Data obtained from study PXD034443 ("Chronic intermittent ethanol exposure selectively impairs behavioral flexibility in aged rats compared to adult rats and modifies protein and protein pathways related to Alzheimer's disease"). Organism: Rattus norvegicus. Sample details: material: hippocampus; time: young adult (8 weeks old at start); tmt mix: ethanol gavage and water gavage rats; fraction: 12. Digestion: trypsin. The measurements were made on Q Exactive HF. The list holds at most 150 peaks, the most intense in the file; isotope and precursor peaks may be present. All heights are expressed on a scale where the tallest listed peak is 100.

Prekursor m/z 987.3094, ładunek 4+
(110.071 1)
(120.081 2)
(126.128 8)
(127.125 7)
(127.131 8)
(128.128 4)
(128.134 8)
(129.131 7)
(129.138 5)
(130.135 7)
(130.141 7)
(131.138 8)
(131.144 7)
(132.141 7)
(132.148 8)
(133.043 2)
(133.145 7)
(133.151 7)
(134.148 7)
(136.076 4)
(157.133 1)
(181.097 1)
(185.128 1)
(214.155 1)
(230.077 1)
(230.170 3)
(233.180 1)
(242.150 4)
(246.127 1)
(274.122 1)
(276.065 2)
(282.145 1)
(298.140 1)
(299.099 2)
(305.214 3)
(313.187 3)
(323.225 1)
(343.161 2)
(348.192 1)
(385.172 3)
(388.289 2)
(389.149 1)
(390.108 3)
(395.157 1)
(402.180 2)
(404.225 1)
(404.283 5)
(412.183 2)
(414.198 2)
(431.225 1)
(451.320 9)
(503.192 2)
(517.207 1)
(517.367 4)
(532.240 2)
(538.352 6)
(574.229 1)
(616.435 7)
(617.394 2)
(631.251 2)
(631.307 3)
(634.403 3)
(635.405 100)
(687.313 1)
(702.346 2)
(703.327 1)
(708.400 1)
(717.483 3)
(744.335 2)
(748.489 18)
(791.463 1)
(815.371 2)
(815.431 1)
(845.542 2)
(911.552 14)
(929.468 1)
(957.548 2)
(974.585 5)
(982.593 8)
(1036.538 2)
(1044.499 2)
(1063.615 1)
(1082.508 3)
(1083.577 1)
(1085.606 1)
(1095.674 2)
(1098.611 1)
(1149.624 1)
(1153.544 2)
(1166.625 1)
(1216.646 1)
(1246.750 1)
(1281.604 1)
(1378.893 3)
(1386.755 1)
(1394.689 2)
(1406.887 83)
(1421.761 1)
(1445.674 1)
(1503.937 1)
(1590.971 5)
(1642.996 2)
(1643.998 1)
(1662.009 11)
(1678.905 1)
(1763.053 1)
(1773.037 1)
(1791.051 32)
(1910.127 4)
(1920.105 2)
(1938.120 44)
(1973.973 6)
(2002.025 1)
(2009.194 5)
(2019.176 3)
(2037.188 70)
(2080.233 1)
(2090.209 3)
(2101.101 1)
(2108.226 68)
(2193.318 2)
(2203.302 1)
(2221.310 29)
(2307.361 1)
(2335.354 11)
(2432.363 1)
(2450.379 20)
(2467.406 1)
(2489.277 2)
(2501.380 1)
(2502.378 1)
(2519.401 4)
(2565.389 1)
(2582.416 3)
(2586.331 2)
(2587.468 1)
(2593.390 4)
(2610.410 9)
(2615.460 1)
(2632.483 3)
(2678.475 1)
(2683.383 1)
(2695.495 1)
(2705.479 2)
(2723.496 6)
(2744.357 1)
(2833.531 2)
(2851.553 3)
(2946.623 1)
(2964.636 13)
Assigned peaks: 451.320 y1 +K[+304.2071] | 538.352 y2 +S | 635.405 y3 +P | 748.489 y4 +L | 911.552 y5 +Y | 982.593 y6 +A | 1095.674 y7 +L | 404.283 b1 +[+304.2071]-V | 517.367 b2 +L | 616.435 b3 +V | 717.483 b4 +T | 845.542 b5 +Q | 974.585 b6 +E | 1406.887 b7 +K[+304.2071] | 1503.937 b8 +P | 1590.971 b9 +S | 1662.009 b10 +A | 1791.051 b11 +E | 1938.120 b12 +F | 2037.188 b13 +V | 2108.226 b14 +A | 2221.310 b15 +L | 2335.354 b16 +N | 2450.379 b17 +D | 2610.410 b18 +C[+57.0215] | 2723.496 b19 +L | 2851.553 b20 +Q | 2964.636 b21 +L | 617.394 y3-18 | 1773.037 b11-18 | 1920.105 b12-18 | 2019.176 b13-18 | 2090.209 b14-18 | 2203.302 b15-18 | 2432.363 b17-18 | 2593.390 b18-17 | 2705.479 b19-18 | 2833.531 b20-18 | 2946.623 b21-18 | 1378.893 a7 | 1763.053 a11 | 1910.127 a12 | 2009.194 a13 | 2080.233 a14 | 2193.318 a15 | 2307.361 a16 | 2582.416 a18 | 2695.495 a19 | 157.133 AL-28 internal | 185.128 AL internal | 214.155 LQ-28 internal | 230.077 ND internal | 242.150 LQ internal | 246.127 C[+57.0215]L-28 internal | 274.122 C[+57.0215]L internal | 276.065 DC[+57.0215] internal | 313.187 QLA internal | 343.161 LND internal | 348.192 LAY internal | 385.172 PSAE internal | 389.149 DC[+57.0215]L internal | 390.108 NDC[+57.0215] internal | 402.180 C[+57.0215]LQ internal | 414.198 ALND internal | 503.192 LNDC[+57.0215] internal | 517.207 DC[+57.0215]LQ internal | 532.240 PSAEF internal | 631.307 PSAEFV internal | 791.463 TQEK[+304.2071] internal | 120.081 imm F | 133.043 imm C(cam) | 136.076 imm Y | 305.214 tag ion | 126.128 reporter | 127.125 reporter | 127.131 reporter | 128.128 reporter | 128.134 reporter | 129.131 reporter | 129.138 reporter | 130.135 reporter | 130.141 reporter | 131.138 reporter | 131.144 reporter | 132.141 reporter | 132.148 reporter | 133.145 reporter | 133.151 reporter | 134.148 reporter
Sequence: [+304.2071]-VLVTQEK[+304.2071]PSAEFVALNDC[+57.0215]LQLAYLPSK[+304.2071]
Match confidence: 0.99
Mods: a TMTpro tag on the N-terminus, a TMTpro tag on K7, carbamidomethylation on C18 and a TMTpro tag on K27
Elemental formula: C161[13C]21H296N36[15N]6O51S
Monoisotopic mass: 3945.2107 Da
Bond coverage: 26 of 26
Protein match: WD repeat domain 11 (Wdr11, A0A8I6ACB1)
Location: 230-256